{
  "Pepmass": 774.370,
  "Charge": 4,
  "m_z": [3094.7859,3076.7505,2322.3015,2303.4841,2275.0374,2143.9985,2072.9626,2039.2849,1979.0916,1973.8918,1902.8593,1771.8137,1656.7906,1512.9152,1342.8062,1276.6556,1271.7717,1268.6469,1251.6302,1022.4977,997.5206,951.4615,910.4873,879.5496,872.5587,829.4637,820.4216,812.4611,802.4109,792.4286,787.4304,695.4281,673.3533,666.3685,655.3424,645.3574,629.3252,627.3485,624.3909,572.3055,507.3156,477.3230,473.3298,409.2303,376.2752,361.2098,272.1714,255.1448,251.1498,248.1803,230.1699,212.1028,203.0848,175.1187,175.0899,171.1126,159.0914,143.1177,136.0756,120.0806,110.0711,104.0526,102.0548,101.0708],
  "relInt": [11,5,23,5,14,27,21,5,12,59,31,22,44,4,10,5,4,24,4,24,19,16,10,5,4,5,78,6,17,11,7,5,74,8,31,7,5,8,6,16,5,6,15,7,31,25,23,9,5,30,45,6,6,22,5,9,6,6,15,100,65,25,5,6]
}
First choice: [TMT6plex]-MPNTFMAVAMDLC[Carbamidomethyl]DRDSPFGSIHPR (0.99)
Monoisotopic mass: 3093.4496 Da; Explained intensity: 78%; Source protein: Sialate O-acetylesterase (SIAE, Q9HAT2); Order not fixed by the main ion series: P2-N3, L12-D14, R15-D16, P18-F19, G20-I22
What each peak is: [(104.0526, "immonium M"), (110.0711, "immonium H"), (120.0806, "immonium F"), (143.1177, "AV-28 internal"), (171.1126, "AV internal"), (175.0899, "MA-28 internal"), (175.1187, "y1"), (203.0848, "MA internal"), (212.1028, "PN internal"), (230.1699, "intact tag"), (251.1498, "IH internal"), (255.1448, "y2-17"), (272.1714, "y2"), (361.2098, "b1"), (409.2303, "y3"), (572.3055, "b3"), (645.3574, "a4"), (655.3424, "b4-18"), (666.3685, "y6"), (673.3533, "b4"), (792.4286, "a5"), (802.4109, "b5-18"), (820.4216, "b5"), (910.4873, "y8"), (951.4615, "b6"), (997.5206, "y9"), (1022.4977, "b7"), (1251.6302, "y11-17"), (1268.6469, "y11"), (1656.7906, "y14"), (1771.8137, "y15"), (1902.8593, "y16"), (1973.8918, "y17"), (2072.9626, "y18"), (2143.9985, "y19"), (2275.0374, "y20")]

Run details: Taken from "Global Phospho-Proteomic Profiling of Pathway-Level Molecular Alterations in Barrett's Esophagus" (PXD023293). The biological material was derived from Homo sapiens. Experimental condition: material: esophageal biopsy; multiplexed: Barrett's esophagus, paired adjacent normal and non-Barrett's control biopsies. Digestion: trypsin. Run on Q Exactive HF-X. Fragment peaks have been charge-reduced to 1+ wherever their charge could be determined.